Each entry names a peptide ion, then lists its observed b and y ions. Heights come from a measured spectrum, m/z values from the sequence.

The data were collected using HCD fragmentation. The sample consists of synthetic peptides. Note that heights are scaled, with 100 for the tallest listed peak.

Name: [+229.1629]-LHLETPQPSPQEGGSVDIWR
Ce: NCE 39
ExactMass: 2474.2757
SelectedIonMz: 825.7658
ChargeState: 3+
175.12   26 "y1"
240.66   10 "b2++"
297.20   12 "b3++"
343.25   39 "b1"
361.20   13 "y2"
361.72   32 "b4++"
412.25   36 "b5++"
460.77   13 "b6++"
474.28   67 "y3"
480.31   100 "b2"
524.80   20 "b7++"
589.31   13 "y4"
593.40   44 "b3"
622.31   20 "y11++"
688.38   7 "y5"
714.35   3 "y13++"
722.44   81 "b4"
775.41   5 "y6"
823.49   62 "b5"
832.43   11 "y7"
889.45   49 "y8"
920.54   2 "b6"
1018.50   40 "y9"
1048.60   29 "b7"
1146.55   12 "y10"
1232.68   3 "b9"
1243.61   51 "y11"
1330.64   7 "y12"
1427.69   22 "y13"

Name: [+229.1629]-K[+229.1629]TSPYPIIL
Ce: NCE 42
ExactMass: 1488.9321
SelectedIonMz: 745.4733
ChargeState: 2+
245.19   7 "y2"
436.78   4 "b4++"
455.32   1 "y4"
518.32   100 "b5++"
566.84   14 "b6++"
587.43   8 "b1"
623.38   8 "b7++"
688.48   5 "b2"
775.51   8 "b3"
872.56   1 "b4"
1035.62   12 "b5"

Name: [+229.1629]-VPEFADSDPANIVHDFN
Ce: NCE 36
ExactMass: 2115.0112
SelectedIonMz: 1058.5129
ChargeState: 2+
133.06   3 "y1"
280.13   1 "y2"
329.24   100 "b1"
395.16   2 "y3"
426.29   2 "b2"
532.22   51 "y4"
555.33   18 "b3"
631.28   10 "y5"
702.40   13 "b4"
773.44   10 "b5"
858.41   2 "y7"
861.44   1 "b14++"
888.47   19 "b6"
918.95   6 "b15++"
975.50   5 "b7"
992.49   1 "b16++"
1026.50   9 "y9"
1090.53   64 "b8"
1258.62   4 "b10"
1372.66   11 "b11"
1485.74   3 "b12"
1584.81   1 "b13"

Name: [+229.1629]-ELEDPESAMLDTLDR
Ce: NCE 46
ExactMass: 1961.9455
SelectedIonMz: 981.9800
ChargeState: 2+
175.12   100 "y1"
290.15   7 "y2"
359.21   90 "b1"
403.23   6 "y3"
472.30   25 "b2"
504.28   59 "y4"
601.34   26 "b3"
619.30   5 "y5"
716.37   93 "b4"
732.39   2 "y6"
813.42   4 "b5"
863.43   2 "y7"
934.47   2 "y8"
942.46   7 "b6"
1021.50   5 "y9"
1029.49   5 "b7"
1100.53   4 "b8"
1231.57   1 "b9"
1247.59   16 "y11"

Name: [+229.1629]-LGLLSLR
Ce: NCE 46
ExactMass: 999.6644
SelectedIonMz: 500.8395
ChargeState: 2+
175.12   100 "y1"
288.20   10 "y2"
343.25   20 "b1"
375.24   9 "y3"
400.28   70 "b2"
488.32   7 "y4"
513.36   100 "b3"
601.40   4 "y5"
626.44   41 "b4"
658.42   21 "y6"
713.48   19 "b5"

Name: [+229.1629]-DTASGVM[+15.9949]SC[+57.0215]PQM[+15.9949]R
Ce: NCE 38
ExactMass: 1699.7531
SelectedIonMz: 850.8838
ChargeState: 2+
175.12   35 "y1"
345.20   100 "b1"
446.24   36 "b2"
517.28   39 "b3"
547.27   9 "y4"
604.31   28 "b4"
661.34   33 "b5"
707.30   8 "y5"
760.40   60 "b6"
794.33   6 "y6"
907.44   8 "b7"
994.47   9 "b8"
1154.50   11 "b9"
1356.57   4 "y12"

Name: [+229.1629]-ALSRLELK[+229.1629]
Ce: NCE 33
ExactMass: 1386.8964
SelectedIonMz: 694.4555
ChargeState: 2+
301.21   44 "b1"
376.28   100 "y1"
414.29   42 "b2"
444.30   14 "y5++"
450.28   14 "b6++"
489.36   95 "y2"
506.82   9 "b7++"
618.40   12 "y3"
657.42   44 "b4"
731.49   56 "y4"
899.55   86 "b6"
974.62   16 "y6"
1012.64   39 "b7"
1087.70   17 "y7"

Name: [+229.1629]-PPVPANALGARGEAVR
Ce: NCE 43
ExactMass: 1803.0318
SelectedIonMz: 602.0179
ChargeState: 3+
175.12   100 "y1"
266.15   3 "y5++"
274.19   4 "y2"
327.22   11 "b1"
345.22   25 "y3"
379.72   2 "y7++"
408.23   3 "y8++"
424.28   3 "b2"
464.77   3 "y9++"
474.27   2 "y4"
500.29   2 "y10++"
523.34   81 "b3"
531.29   19 "y5"
557.31   3 "y11++"
592.83   1 "y12++"
637.38   3 "b11++"
641.35   40 "y13++"
687.39   2 "y6"
690.89   4 "y14++"
691.43   15 "b5"
730.41   11 "b13++"
739.42   28 "y15++"
758.43   2 "y7"
765.93   5 "b14++"
805.48   13 "b6"
815.45   10 "y8"
876.51   8 "b7"
928.53   2 "y9"
1184.65   1 "y12"
1281.70   10 "y13"
1477.82   4 "y15"

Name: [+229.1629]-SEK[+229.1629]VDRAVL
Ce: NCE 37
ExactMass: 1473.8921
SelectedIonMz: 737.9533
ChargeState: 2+
231.17   5 "y2"
317.20   6 "b1"
446.24   14 "b2"
458.31   100 "y4"
509.30   50 "b5++"
515.33   16 "y7++"
573.34   11 "y5"
579.86   9 "y8++"
587.35   46 "b6++"
622.87   27 "b7++"
672.40   47 "y6"
803.50   6 "b3"
1017.60   50 "b5"
1029.66   10 "y7"
1158.70   7 "y8"

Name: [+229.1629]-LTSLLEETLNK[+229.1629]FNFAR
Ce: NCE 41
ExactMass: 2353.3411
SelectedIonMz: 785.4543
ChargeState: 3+
175.12   71 "y1"
246.16   13 "y2"
343.25   64 "b1"
393.22   15 "y3"
444.30   35 "b2"
506.30   7 "y6++"
507.27   17 "y4"
531.33   69 "b3"
563.32   8 "y7++"
619.86   9 "y8++"
644.42   100 "b4"
654.34   24 "y5"
670.39   21 "y9++"
734.91   13 "y10++"
757.50   61 "b5"
799.43   7 "y11++"
851.01   10 "b11++"
855.97   9 "y12++"
886.54   48 "b6"
912.51   6 "y13++"
924.55   6 "b12++"
956.03   12 "y14++"
981.57   11 "b13++"
1006.55   16 "y15++"
1011.59   11 "y6"
1015.59   28 "b7"
1055.10   5 "b14++"
1090.62   16 "b15++"
1116.64   14 "b8"
1125.64   18 "y7"
1229.72   4 "b9"
1238.72   12 "y8"
1339.77   16 "y9"
1343.76   4 "b10"
1468.81   13 "y10"
1597.85   16 "y11"
1710.94   10 "y12"

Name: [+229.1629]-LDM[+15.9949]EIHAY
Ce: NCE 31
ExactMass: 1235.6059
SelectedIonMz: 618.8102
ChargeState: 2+
182.08   4 "y1"
253.12   5 "y2"
343.25   2 "b1"
390.18   30 "y3"
458.28   14 "b2"
492.75   100 "b6++"
503.26   7 "y4"
528.27   31 "b7++"
605.32   7 "b3"
734.36   68 "b4"
779.34   2 "y6"
847.44   97 "b5"
984.50   4 "b6"

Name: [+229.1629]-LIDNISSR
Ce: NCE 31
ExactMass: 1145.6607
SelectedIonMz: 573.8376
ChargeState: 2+
175.12   32 "y1"
262.15   5 "y2"
343.25   31 "b1"
349.18   4 "y3"
456.34   14 "b2"
462.27   4 "y4"
571.37   90 "b3"
576.31   100 "y5"
685.41   46 "b4"
691.34   18 "y6"
798.49   26 "b5"
804.42   36 "y7"
885.52   18 "b6"
972.56   13 "b7"

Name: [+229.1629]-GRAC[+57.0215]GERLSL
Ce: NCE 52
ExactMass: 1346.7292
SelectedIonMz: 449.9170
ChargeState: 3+
132.10   100 "y1"
219.13   55 "y2"
222.15   53 "b2++"
257.67   11 "b3++"
287.19   85 "b1"
337.68   17 "b4++"
366.19   28 "b5++"
430.72   58 "b6++"
443.29   9 "b2"
488.32   17 "y4"
514.33   38 "b3"
834.41   9 "y7"
860.42   28 "b6"
905.45   9 "y8"

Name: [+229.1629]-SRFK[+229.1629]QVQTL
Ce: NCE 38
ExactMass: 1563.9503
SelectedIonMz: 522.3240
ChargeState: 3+
132.10   75 "y1"
233.15   100 "y2"
237.16   30 "b2++"
310.69   2 "b3++"
361.21   9 "y3"
460.28   5 "y4"
473.30   20 "y6++"
489.32   59 "b4++"
553.35   34 "b5++"
602.88   41 "b6++"
620.37   7 "b3"
624.88   16 "y8++"
666.91   45 "b7++"
717.44   7 "b8++"